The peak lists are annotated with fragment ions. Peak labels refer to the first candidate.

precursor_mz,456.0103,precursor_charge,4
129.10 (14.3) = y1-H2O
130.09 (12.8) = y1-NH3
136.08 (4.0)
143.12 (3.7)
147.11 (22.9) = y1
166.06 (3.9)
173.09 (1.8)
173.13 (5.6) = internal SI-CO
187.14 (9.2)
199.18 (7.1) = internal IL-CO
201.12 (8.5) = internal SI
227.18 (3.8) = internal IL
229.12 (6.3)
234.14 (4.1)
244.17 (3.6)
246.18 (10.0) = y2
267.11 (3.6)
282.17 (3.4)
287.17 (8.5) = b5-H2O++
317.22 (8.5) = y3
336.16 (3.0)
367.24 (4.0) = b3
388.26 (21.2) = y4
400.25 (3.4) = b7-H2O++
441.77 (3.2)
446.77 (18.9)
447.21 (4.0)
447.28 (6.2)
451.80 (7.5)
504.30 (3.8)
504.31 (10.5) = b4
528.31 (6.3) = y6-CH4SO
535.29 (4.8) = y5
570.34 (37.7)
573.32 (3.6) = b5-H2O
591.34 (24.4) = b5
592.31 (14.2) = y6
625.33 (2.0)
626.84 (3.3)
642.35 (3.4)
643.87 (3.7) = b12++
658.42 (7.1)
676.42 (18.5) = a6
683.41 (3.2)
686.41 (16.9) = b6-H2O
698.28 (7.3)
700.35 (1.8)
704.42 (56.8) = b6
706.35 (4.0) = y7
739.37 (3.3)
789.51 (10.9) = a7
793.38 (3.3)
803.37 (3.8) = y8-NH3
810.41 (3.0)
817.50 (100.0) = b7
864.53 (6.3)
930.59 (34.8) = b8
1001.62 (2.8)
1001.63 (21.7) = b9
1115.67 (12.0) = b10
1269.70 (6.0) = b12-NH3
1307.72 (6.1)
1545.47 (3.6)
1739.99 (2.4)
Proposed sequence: RPIHSILIANNGM[Oxidation]AAVK
Confidence in the match: almost certain
Elemental formula: C79H137N25O22S; Theoretical neutral mass: 1820.0091 Da; Bond coverage: 14 of 16; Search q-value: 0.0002; Neutral mass: 1820.012 Da; Order taken from the database: R1-I3

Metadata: This one is from Arabidopsis thaliana. Proximity labeling (TurboID) was used to identify proteins near the glutaredoxin-like protein ROXY9/CEPD in Arabidopsis roots, to understand how CEPDs activate nitrogen starvation response genes through TGA1/TGA4 transcription factors. Roots from UBQ10:HA2-TurboID-ROXY9 lines (cepd quadruple mutant background) and a UBQ10:HA2-TurboID control line, grown under full-nutrition or full-to-low nitrogen transfer regimes, were biotin-labeled in 4 independent experiments. Experimental condition: strain: Col-0; material: root; treatment: biotin 150 µM, 1 h; extract: streptavidin pull-down of biotinylated proteins. Digestion: trypsin. The instrument in this experiment was Q Exactive HF. Multiply charged fragments may be listed at their singly charged m/z, since the data were charge-deconvoluted.